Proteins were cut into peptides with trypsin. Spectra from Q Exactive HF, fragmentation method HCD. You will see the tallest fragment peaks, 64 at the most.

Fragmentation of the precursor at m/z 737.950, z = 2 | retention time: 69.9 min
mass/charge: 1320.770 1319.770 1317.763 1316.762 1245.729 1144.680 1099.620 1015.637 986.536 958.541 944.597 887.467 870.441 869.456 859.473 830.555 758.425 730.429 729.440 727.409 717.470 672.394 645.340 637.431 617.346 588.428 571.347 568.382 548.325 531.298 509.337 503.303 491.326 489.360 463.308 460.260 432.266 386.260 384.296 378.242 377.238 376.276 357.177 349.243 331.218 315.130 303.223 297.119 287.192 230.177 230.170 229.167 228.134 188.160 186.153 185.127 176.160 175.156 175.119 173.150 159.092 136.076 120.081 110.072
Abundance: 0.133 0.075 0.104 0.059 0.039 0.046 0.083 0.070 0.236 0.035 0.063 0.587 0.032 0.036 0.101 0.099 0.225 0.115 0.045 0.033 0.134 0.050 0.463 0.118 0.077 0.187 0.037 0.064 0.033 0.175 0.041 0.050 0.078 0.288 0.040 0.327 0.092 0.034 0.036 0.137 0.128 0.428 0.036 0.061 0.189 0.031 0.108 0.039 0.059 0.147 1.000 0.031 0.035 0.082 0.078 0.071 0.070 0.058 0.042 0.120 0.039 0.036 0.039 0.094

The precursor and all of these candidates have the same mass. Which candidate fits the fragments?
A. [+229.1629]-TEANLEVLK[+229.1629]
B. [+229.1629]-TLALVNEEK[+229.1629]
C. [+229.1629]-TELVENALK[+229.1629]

A, that is, [+229.1629]-TEANLEVLK[+229.1629]. The number of matched b and y ions is 16 for A, 4 for B and 8 for C.

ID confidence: 99%
Interpreted peaks: 376.276 = y1, 489.360 = y2, 588.428 = y3, 717.470 = y4, 830.555 = y5, 944.597 = y6, 1015.637 = y7, 1144.680 = y8, 331.218 = b1, 460.260 = b2, 531.298 = b3, 645.340 = b4, 758.425 = b5, 887.467 = b6, 986.536 = b7, 1099.620 = b8, 869.456 = b6-H2O, 870.441 = b6-NH3, 303.223 = a1, 432.266 = a2, 503.303 = a3, 617.346 = a4, 730.429 = a5, 859.473 = a6, 958.541 = a7, 729.440 = p-NH3^2, 228.134 = internal-NL, 297.119 = internal-EAN-H2O, 315.130 = internal-EAN, 357.177 = internal-NLE, 230.170 = cleaved tag